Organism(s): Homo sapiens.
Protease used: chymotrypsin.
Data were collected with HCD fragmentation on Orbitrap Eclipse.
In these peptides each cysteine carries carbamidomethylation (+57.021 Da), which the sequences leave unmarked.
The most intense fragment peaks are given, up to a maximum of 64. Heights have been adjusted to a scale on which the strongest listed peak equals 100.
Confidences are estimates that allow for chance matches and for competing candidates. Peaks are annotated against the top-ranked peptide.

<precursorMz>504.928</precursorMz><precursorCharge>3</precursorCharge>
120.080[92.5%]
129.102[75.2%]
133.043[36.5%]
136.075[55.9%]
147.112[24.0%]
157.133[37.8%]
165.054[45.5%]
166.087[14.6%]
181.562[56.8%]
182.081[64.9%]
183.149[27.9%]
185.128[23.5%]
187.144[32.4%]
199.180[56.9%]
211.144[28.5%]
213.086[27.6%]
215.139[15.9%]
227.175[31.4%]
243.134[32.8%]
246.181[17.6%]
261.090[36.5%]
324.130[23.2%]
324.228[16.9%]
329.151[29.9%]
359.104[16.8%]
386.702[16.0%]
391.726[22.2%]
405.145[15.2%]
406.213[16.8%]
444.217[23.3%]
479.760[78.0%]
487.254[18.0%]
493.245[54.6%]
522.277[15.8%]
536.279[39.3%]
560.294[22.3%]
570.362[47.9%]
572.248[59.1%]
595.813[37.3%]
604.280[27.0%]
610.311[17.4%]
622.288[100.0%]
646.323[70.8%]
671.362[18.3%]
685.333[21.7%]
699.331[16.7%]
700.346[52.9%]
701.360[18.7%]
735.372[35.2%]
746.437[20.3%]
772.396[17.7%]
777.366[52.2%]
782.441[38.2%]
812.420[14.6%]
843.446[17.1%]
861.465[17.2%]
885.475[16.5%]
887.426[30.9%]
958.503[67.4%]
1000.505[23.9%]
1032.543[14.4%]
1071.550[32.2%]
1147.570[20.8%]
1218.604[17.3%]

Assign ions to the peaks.
182.081: y1 +Y; 329.151: y2 +F; 700.346: y12(2+); 185.128: b2 +IA; 444.217: b5 +DGS; 671.362: b7 +VK; 1071.550: b10 +RED; 536.279: b10(2+); 157.133: a2; 120.080: immonium F; 136.075: immonium Y

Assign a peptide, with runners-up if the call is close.
IADGSVKREDIFY - 99%